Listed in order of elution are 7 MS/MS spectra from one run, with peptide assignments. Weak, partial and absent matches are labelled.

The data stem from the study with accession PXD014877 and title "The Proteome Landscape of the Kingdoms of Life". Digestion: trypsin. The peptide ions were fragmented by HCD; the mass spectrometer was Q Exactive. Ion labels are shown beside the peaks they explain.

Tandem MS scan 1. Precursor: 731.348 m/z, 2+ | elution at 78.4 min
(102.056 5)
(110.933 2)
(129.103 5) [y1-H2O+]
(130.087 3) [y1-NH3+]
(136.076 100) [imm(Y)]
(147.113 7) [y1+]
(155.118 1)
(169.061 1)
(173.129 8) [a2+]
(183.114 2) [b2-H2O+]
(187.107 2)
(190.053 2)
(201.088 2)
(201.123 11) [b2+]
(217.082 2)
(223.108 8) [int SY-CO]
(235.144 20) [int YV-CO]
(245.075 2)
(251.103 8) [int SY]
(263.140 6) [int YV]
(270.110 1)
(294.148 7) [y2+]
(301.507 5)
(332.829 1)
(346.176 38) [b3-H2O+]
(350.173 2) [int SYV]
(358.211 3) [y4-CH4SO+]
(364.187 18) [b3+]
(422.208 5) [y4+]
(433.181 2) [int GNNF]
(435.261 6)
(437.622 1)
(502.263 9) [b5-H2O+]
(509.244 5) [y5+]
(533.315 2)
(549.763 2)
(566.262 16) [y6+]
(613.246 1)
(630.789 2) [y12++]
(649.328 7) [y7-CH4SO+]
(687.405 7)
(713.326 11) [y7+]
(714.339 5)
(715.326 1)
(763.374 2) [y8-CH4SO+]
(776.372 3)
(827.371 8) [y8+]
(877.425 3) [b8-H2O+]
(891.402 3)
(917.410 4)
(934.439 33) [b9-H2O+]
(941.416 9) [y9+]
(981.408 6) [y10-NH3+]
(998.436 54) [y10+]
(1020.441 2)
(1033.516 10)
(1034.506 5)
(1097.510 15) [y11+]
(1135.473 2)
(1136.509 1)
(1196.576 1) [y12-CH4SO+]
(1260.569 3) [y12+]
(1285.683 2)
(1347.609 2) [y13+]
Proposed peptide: LSYVGNNFGSGAM[Oxidation]K via the M+1 peak
Certainty: almost certain, 99%
Intensity explained: 84%
Protein match: RNA polymerase I subunit E (POLR1E, A0A8V0X9P2)

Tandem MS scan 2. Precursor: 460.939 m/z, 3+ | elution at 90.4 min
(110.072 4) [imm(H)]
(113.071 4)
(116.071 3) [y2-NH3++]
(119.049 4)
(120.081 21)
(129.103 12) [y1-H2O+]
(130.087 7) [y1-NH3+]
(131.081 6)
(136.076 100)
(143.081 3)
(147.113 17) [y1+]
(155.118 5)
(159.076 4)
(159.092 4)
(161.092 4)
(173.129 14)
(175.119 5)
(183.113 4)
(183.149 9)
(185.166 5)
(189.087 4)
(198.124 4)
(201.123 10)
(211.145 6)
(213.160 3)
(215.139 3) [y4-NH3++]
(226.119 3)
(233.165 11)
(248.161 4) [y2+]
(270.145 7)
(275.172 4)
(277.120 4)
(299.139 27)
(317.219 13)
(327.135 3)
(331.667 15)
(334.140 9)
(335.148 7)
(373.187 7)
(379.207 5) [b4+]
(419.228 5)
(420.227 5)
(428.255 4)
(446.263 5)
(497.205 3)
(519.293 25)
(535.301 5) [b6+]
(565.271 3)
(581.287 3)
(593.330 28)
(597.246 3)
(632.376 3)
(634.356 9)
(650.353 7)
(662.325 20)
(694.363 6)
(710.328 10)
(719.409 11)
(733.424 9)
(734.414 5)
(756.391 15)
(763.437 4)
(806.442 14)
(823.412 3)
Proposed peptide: HGLAVGANTIVVTK via the M+1 peak
Certainty: about even, 60%
Other contenders: LTRPRTGNGPRR [less likely, 10%]

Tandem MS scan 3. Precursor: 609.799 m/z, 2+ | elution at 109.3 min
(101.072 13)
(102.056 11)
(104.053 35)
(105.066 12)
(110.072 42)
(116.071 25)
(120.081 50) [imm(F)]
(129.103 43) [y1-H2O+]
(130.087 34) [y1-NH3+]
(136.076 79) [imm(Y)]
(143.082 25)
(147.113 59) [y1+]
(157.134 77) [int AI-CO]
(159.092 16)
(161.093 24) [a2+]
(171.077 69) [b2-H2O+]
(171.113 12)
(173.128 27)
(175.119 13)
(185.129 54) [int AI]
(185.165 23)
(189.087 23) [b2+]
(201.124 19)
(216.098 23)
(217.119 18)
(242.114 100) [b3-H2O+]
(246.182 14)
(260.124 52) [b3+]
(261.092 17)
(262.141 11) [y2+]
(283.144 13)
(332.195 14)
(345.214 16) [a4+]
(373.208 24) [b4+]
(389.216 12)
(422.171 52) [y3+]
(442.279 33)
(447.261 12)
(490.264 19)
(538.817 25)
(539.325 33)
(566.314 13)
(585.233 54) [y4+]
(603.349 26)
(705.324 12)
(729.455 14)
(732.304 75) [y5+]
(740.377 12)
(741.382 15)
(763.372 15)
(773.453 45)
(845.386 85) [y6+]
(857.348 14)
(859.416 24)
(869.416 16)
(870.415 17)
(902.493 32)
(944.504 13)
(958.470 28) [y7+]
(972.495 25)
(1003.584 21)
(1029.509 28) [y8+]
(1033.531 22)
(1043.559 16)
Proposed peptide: STAILFYC[Carbamidomethyl]DK via the M+1 peak
Certainty: almost certain, 99%
Intensity explained: 55%

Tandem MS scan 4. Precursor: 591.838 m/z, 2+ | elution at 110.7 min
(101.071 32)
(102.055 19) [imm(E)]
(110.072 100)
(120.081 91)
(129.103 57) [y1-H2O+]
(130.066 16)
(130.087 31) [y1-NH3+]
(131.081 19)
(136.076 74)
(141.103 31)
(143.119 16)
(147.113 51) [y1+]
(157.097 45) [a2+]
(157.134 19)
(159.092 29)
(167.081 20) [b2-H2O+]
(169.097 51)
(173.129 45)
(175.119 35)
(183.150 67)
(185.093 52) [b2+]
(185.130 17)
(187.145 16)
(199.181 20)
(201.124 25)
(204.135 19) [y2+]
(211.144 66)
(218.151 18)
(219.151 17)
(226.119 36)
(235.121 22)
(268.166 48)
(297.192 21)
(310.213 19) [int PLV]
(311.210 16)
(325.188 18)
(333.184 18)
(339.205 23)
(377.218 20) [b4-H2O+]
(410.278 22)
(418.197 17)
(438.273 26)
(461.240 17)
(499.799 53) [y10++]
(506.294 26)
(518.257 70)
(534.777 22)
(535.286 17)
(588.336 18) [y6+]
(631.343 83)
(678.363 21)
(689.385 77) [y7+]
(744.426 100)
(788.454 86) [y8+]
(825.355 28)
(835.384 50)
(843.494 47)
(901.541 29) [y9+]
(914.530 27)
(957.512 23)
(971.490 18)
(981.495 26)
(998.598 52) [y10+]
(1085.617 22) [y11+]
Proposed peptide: PSPLVTAALEGK
Certainty: almost certain, 98%
Intensity explained: 29%
Protein match: von Willebrand factor A domain-containing protein 8 (VWA8, A0A8V0XCZ9)

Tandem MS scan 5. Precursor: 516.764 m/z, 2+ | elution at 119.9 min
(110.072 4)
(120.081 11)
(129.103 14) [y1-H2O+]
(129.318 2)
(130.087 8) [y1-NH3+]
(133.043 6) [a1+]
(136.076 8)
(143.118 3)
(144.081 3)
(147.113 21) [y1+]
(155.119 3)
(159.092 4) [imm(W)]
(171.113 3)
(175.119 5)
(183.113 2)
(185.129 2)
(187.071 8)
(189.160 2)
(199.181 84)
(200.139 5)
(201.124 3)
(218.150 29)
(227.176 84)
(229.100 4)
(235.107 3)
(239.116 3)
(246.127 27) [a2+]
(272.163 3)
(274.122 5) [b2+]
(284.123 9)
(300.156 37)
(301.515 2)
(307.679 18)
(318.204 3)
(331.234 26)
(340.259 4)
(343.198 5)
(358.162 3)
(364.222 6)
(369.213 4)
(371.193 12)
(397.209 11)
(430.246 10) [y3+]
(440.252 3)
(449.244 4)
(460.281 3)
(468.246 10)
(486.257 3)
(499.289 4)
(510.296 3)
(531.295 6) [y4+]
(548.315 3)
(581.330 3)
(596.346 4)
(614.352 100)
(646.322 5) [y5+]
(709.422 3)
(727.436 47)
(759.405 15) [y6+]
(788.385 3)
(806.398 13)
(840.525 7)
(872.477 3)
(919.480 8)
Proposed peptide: C[Carbamidomethyl]LLDTPWK
Certainty: highly likely, 95%
Intensity explained: 16%
Protein match: Transport and golgi organization 2 homolog (TANGO2, A0A8V1A0Y9)

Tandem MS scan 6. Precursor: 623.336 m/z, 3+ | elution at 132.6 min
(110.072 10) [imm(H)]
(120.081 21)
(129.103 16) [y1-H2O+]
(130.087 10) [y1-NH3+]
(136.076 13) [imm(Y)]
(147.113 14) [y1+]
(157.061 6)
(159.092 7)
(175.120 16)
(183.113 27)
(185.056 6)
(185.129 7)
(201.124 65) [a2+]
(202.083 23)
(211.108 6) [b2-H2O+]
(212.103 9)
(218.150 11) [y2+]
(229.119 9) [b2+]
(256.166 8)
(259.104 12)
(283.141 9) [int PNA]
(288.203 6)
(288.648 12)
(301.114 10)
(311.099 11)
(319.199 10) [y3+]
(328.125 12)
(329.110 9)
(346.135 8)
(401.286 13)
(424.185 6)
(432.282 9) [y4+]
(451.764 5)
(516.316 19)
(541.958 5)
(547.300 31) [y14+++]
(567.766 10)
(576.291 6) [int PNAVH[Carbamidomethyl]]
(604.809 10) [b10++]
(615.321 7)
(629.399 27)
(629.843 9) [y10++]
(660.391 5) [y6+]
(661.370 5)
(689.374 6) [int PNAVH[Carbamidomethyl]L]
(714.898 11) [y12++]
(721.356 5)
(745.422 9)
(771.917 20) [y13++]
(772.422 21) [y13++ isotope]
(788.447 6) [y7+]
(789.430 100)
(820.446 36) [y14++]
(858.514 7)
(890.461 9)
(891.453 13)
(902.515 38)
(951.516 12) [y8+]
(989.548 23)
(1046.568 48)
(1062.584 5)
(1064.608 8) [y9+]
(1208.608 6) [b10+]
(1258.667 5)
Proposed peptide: EVPNAVH[Carbamidomethyl]LYQLDITAK
Certainty: highly likely, 90%
Intensity explained: 39%
Protein match: NADH dehydrogenase [ubiquinone] 1 alpha subcomplex subunit 6 (NDUFA6, A0A1D5P4B1)

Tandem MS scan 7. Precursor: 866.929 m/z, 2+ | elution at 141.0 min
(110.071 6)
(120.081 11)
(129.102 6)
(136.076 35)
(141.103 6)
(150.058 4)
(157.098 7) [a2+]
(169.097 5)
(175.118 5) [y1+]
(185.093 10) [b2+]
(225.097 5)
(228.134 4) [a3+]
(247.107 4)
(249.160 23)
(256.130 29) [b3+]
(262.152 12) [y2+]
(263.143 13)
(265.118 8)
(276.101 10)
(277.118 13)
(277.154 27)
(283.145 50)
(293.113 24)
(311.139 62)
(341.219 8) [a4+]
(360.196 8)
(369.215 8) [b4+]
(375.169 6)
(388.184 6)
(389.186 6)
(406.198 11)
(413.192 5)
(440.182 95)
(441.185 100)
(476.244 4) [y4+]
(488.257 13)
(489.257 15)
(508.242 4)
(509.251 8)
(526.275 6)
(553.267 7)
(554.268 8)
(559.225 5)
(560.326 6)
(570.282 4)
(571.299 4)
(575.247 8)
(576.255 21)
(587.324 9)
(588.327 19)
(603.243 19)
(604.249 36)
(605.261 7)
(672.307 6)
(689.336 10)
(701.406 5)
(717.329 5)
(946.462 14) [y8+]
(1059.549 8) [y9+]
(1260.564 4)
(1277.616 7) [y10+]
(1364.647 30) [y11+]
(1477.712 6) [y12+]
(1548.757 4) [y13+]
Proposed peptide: SPAISW[Dioxidation]INNLEVDSR
Certainty: highly likely, 90%
Intensity explained: 17%